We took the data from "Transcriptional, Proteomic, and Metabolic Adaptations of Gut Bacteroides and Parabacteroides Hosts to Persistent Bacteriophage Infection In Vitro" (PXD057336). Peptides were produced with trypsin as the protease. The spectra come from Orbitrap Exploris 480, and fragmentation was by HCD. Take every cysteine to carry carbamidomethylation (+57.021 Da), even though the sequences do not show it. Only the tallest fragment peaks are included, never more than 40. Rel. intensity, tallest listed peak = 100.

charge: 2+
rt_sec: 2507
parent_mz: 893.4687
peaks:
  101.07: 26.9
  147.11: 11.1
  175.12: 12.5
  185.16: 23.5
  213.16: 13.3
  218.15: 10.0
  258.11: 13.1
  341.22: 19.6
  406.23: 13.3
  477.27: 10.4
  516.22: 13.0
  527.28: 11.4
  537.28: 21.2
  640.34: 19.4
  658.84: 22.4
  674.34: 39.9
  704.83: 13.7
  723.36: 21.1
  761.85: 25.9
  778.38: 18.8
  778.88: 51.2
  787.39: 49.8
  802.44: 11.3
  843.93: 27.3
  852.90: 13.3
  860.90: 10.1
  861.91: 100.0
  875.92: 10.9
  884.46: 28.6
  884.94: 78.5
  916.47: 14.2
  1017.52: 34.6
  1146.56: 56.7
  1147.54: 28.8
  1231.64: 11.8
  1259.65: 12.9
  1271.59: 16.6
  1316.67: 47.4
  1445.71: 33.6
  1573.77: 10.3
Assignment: VLQEGIETNKHNFTR
Conf.: high, 99%
Modified residues: none; Formula: C77H124N24O25; Calculated mass: 1784.9169 Da; Precursor error: +3.3 ppm; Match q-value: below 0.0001; Order not shown by the fragments: N12-T14
Peak assignments: y9 at 1146.56, y13-NH3(2+) at 778.88, y13(2+) at 787.39, y11 at 1316.67, y5 at 674.34, y8 at 1017.52, y12 at 1445.71, precursor-H2O(2+) at 884.46, y14(2+) at 843.93, imm. Q at 101.07, a2 at 185.16, y11(2+) at 658.84, y4 at 537.28, y12(2+) at 723.36, b3 at 341.22, y13-H2O(2+) at 778.38, y7 at 916.47, b2 at 213.16, int QE at 258.11, y10 at 1259.65, y1 at 175.12, b11-H2O at 1231.64, b5 at 527.28, y6 at 802.44, y13 at 1573.77
Likely also present: TYGGHGEQM[+15.9949]AVYASTAK (2+, m/z 893.91): y1 at 147.11, y2 at 218.15, y4 at 406.23, y5 at 477.27, b5 at 516.22, y12 at 1271.59